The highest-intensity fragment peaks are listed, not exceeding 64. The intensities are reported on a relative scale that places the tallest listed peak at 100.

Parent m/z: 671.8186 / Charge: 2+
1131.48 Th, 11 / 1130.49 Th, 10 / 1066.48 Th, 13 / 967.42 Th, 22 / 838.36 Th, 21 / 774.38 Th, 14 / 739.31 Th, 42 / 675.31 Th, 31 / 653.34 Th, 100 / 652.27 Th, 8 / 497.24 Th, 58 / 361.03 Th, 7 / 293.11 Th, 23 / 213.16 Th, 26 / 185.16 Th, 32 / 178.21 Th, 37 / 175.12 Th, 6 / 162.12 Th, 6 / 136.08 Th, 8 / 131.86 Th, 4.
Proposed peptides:
1) IVYEVSGASM[Oxidation]DR - 99%
Molecular formula: C56H91N15O21S
Mass error: -0.6 ppm
Backbone bonds with an ion: 6 of 11
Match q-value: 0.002
Neutral mass: 1341.623 Da
Residues whose order the peaks leave open: I1-V2, G7-D11
Assignments: 136.08 is Imm-Y; 175.12 is y1; 185.16 is a2; 213.16 is b2; 652.27 is y6; 675.31 is y7-CH4SO; 739.31 is y7; 774.38 is y8-CH4SO; 838.36 is y8; 967.42 is y9; 1066.48 is y10-CH4SO; 1130.49 is y10

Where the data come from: Organisms in this study: Spodoptera frugiperda and Trichoplusia ni. Conditions of this sample: strain: High Five; material: cells; extract: tryptic peptides, high pH reversed-phase prefractionated; method: MaxQuant Andromeda peak list, HCD FTMS. Proteins were subjected to digestion with trypsin. Charge deconvolution was applied to those fragments whose charge was readable.